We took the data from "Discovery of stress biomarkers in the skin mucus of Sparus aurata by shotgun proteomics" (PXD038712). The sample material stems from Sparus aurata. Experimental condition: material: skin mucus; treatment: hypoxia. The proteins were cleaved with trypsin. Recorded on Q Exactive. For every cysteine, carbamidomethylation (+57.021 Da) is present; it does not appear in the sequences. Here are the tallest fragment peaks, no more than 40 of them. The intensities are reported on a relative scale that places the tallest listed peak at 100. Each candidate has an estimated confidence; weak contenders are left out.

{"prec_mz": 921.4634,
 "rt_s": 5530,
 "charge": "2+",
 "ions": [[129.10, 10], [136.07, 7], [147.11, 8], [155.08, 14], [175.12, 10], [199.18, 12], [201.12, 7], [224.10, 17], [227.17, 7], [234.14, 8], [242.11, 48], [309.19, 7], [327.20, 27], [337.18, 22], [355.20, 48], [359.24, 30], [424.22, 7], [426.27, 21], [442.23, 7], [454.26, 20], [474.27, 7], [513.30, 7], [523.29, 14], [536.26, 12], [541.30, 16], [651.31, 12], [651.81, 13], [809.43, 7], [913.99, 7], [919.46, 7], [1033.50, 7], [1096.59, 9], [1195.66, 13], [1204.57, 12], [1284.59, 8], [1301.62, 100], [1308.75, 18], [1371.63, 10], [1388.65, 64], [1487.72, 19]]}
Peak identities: 175.12 y1 | 359.24 y3 | 474.27 y4 | 919.46 y8 | 1033.50 y9 | 1204.57 y11 | 1301.62 y12 | 651.31 y12²⁺ | 1388.65 y13 | 1487.72 y14 | 155.08 b2 | 242.11 b3 | 355.20 b4 | 454.26 b5 | 541.30 b6 | 1284.59 y12-NH3 | 1371.63 y13-NH3 | 224.10 b3-H2O | 337.18 b4-H2O | 523.29 b6-H2O | 327.20 a4 | 426.27 a5 | 513.30 a6 | 201.12 internal-SL | 651.81 y12²⁺+i
Assignment: PGSLVSPGNNNTMVDALR [99%]
Molecular formula: C76H128N24O27S; Intensity explained: 80%; Cleavages seen: 11 of 17; Protein: STAM binding protein b (STAMBP, A0A671U357); Stretches of unproven order: P1-G2, G8-N9, N11-V14, A16-L17